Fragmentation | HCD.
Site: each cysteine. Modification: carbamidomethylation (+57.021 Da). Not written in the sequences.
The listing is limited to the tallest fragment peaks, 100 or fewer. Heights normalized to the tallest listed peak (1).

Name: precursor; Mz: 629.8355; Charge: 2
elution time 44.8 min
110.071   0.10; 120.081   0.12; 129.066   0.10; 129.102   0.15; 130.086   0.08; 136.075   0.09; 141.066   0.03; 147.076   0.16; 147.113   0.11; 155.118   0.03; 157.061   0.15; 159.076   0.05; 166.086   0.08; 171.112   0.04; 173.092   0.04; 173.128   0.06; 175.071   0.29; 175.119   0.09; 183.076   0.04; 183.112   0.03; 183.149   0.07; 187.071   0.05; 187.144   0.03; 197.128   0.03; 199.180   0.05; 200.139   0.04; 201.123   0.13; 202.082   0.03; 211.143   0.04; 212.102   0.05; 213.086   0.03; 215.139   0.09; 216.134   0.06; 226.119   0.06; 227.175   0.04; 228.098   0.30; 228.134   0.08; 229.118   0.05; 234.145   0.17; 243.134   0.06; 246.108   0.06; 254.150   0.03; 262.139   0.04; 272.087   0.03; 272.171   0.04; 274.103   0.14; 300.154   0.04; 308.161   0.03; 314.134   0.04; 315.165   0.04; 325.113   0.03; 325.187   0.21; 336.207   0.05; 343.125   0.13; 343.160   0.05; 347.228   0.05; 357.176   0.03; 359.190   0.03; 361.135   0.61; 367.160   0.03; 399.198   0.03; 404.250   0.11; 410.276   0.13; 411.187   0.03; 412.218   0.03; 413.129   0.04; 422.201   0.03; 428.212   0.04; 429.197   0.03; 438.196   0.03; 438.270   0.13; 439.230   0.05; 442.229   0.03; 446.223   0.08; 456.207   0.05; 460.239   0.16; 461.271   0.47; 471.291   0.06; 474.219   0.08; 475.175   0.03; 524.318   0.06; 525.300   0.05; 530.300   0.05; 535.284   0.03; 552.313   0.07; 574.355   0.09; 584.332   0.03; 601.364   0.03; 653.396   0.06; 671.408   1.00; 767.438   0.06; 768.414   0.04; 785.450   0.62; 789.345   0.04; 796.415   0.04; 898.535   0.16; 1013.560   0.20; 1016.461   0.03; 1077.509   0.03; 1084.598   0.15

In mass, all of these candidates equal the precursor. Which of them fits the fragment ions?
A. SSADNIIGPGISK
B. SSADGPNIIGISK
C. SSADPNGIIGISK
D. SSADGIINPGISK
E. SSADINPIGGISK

Answer: E

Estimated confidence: 0.99
Peak assignments:
y7: 671.408
y8: 785.450
b4: 361.135
y5: 461.271
b3-18: 228.098
b2: 175.071
INP internal: 325.187
y10: 1013.560
y2: 234.145
a2: 147.076
y9: 898.535
y1-18: 129.102
y11: 1084.598
b2-18: 157.061
SAD internal: 274.103
IS internal: 201.123
INPI internal: 438.270
b4-18: 343.125
y1: 147.113
y4: 404.250
y6: 574.355
a5: 446.223
b5: 474.219
IN internal: 228.134
y1-17: 130.086
PI-28 internal: 183.149
IS-28 internal: 173.128
y8-18: 767.438
y2-18: 216.134
b3: 246.108
y7-18: 653.396
b5-18: 456.207
NP internal: 212.102
DIN internal: 343.160
PIGGIS internal: 525.300
DI internal: 229.118
y7^2: 336.207
AD internal: 187.071
y3: 347.228
SA internal: 159.076
IN-28 internal: 200.139
IG internal: 171.112
ADI internal: 300.154
GGIS internal: 315.165
PI internal: 211.143
SA-18 internal: 141.066
IS-18 internal: 183.112